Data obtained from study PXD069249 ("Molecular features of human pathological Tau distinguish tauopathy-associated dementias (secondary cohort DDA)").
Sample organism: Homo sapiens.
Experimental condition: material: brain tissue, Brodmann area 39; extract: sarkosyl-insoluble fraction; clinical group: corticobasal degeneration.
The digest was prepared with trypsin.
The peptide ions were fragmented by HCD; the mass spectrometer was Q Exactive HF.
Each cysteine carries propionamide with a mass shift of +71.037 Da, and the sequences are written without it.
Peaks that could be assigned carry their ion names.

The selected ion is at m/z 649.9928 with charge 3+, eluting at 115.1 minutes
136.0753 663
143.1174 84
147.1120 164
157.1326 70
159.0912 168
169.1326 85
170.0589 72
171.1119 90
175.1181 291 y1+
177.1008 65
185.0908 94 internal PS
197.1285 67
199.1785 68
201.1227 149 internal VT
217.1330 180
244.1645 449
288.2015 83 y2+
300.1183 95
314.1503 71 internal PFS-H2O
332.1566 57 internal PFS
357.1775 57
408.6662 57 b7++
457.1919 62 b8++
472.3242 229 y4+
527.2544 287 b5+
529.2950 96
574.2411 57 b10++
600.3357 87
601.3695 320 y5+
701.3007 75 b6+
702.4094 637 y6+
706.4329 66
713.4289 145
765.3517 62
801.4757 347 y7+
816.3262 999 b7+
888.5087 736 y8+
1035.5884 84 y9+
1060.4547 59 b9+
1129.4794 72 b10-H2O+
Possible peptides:
- RPSAN[Deamidated]CDPFSVTEALIR (fairly high, 95%)
Modified residues: deamidation on N5
Elemental formula: C83H134N24O28S
Bonds covered: 11 of 16
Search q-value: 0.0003
Observed mass: 1946.957 Da